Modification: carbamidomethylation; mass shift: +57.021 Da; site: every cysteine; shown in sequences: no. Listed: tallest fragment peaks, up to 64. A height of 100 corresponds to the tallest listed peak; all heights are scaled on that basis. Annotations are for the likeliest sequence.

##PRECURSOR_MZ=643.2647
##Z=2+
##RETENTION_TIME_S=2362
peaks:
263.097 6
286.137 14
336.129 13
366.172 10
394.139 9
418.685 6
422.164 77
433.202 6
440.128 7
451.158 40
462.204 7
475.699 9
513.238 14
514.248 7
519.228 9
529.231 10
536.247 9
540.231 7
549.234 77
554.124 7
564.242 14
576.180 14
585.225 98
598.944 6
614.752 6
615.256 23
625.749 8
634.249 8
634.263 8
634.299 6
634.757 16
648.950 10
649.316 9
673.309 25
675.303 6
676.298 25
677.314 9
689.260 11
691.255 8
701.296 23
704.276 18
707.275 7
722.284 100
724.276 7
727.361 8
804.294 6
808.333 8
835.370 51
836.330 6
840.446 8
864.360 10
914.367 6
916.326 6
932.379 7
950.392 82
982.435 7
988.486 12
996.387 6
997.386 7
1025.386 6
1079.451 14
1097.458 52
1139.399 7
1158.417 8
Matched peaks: y3 +CDK (422.164), y4 +Y (585.225), y5 +H (722.284), y6 +L (835.370), y7 +D (950.392), y7 2+ (475.699), y8 +F (1097.458), y8 2+ (549.234), y9 2+ +M (614.752), b3 +GMF (336.129), b4 +D (451.158), b5 +L (564.242), b6 +H (701.296), b7 +Y (864.360), y5-H2O (704.276), y7-H2O (932.379), y8-H2O (1079.451), y8-H2O 2+ (540.231), a5 (536.247), precursor-H2O 2+ (634.263), FD internal (263.097), DLH internal (366.172), MFD internal (394.139), FDLH internal (513.238), DLHY internal (529.231), HYCD internal (576.180)
Candidate: GMFDLHYCDK
Chance of being right: 99%
Alternatives: none found
Calculated monoisotopic mass: 1284.5267 Da
Mass error: -9.2 ppm
Share of listed intensity explained: 69%
Precursor neutral mass: 1284.515 Da
Order not fixed by the main ion series: C8-K10

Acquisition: Protease for the digest: trypsin. Measured on timsTOF Pro.